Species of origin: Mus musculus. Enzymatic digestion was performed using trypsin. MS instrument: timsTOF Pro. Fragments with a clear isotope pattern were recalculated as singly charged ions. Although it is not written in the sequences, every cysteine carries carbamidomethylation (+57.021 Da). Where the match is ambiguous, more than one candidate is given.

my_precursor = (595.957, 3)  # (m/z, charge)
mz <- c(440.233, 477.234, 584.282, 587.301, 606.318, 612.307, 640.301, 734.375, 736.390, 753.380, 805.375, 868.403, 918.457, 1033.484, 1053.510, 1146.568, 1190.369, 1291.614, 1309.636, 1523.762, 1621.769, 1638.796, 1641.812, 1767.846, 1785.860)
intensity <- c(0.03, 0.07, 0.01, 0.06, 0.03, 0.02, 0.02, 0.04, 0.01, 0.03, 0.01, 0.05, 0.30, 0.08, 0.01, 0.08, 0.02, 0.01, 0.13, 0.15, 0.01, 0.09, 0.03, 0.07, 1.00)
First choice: FDK[+86.0368]YLDPSFFQHR (85%)
PTMs: hydroxyisobutyrylation on K3
Elemental formula: C85H116N20O23
Intensity explained: 91%
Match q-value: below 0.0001
Marked peaks:
p 1785.860
y7 918.457
y11 1523.762
y10 1309.636
y12 1638.796
y9 1146.568
y8 1033.484
b3 477.234
y4 587.301
b6 868.403
y5 734.375
b5 753.380
y3 440.233
b4 640.301
a4 612.307
y10-18 1291.614
y12-17 1621.769